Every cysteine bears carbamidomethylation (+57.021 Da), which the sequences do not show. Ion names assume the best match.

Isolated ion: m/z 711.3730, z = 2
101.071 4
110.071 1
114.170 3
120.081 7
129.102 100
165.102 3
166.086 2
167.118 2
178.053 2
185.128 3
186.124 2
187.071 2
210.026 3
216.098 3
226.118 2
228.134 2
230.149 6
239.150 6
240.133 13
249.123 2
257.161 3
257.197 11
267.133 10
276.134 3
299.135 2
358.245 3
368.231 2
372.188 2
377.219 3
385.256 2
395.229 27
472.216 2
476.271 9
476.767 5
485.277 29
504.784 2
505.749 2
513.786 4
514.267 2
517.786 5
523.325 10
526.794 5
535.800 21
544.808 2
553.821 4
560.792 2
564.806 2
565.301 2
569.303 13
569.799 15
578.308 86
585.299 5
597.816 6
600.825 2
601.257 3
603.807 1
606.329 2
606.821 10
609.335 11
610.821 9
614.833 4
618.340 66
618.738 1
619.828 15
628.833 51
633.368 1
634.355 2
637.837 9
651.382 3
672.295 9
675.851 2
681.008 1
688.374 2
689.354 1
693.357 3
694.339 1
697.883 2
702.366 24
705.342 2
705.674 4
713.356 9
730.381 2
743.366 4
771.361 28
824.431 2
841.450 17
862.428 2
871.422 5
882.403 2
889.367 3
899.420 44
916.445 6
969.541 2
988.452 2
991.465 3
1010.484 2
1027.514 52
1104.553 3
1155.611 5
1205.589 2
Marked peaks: [(166.086, "y(1)"), (267.133, "y(2)"), (395.229, "y(3)"), (523.325, "y(4)"), (651.382, "y(5)"), (553.821, "y(9)(2+)"), (618.340, "y(10)(2+)"), (675.851, "y(11)(2+)"), (187.071, "b(2)"), (472.216, "b(4)"), (601.257, "b(5)"), (672.295, "b(6)"), (771.361, "b(7)"), (899.420, "b(8)"), (1027.514, "b(9)"), (514.267, "b(9)(2+)"), (1155.611, "b(10)"), (578.308, "b(10)(2+)"), (628.833, "b(11)(2+)"), (249.123, "y(2)-H2O"), (377.219, "y(3)-H2O"), (633.368, "y(5)-H2O"), (634.355, "y(5)-NH3"), (544.808, "y(9)-H2O(2+)"), (609.335, "y(10)-H2O(2+)"), (882.403, "b(8)-NH3"), (1010.484, "b(9)-NH3"), (505.749, "b(9)-NH3(2+)"), (569.303, "b(10)-H2O(2+)"), (569.799, "b(10)-NH3(2+)"), (619.828, "b(11)-H2O(2+)"), (743.366, "a(7)"), (871.422, "a(8)"), (702.366, "precursor-H2O(2+)"), (228.134, "internal VQ"), (230.149, "internal KT"), (257.161, "internal QK"), (257.197, "internal KK"), (358.245, "internal KKT"), (385.256, "internal QKK"), (101.071, "immonium Q"), (120.081, "immonium F")]
Suggested sequence: ADEREAVQKKTF (very strong, 99%)
Chemical formula: C61H100N18O21
Theoretical neutral mass: 1420.7310 Da
Precursor error: +0.3 ppm
Bonds covered: 11 of 11
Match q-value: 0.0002
Neutral mass: 1420.731 Da

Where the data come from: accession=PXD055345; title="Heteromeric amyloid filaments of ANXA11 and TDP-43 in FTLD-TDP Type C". The sample material stems from Homo sapiens. Sample details: material: prefrontal cortex, sarkosyl-insoluble filament extract; clinical group: FTLD-TDP type C; extract: sarkosyl-insoluble, chymotrypsin digest; fraction: 1. Protein digestion was performed with chymotrypsin. Data were collected with HCD fragmentation on Q Exactive Plus.